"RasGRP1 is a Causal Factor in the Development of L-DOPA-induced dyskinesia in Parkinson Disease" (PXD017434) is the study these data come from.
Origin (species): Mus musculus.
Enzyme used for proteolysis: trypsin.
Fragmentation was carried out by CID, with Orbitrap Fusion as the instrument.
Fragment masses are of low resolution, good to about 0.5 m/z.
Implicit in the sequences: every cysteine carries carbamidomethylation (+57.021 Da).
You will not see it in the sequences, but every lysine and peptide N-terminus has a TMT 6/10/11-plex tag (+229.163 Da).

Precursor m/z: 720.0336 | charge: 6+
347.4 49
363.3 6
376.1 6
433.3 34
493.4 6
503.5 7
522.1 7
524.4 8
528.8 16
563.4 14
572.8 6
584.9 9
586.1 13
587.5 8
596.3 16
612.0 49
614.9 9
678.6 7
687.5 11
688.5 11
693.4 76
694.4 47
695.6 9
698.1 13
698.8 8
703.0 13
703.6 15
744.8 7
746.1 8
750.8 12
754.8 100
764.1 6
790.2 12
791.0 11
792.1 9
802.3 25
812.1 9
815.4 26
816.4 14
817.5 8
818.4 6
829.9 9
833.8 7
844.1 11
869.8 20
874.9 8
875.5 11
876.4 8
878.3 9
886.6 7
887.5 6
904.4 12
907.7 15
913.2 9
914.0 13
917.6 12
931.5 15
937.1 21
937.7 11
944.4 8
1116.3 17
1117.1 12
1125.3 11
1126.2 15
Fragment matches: 347.4 [y4++], 376.1 [y1], 433.3 [y2], 584.9 [y8++], 596.3 [y3], 693.4 [y4], 754.8 [y11++], 790.2 [y12++], 802.3 [b10++], 944.4 [b6]
Ranking:
#1 ENIWDGVTTKTFCGT(+79.97)PDYIAPEIIAYQPYGK - about even, 55%
#2 ENIWDGVTTKT(+79.97)FCGTPDYIAPEIIAYQPYGK - less likely, 10%
#3 ENIWDGVTT(+79.97)KTFCGTPDYIAPEIIAYQPYGK - less likely, 10%
#4 ENIWDGVTTKTFCGTPDY(+79.97)IAPEIIAYQPYGK - less likely, 5%
Too few site-determining ions to place the modification firmly.
Neutral mass: 4314.158 Da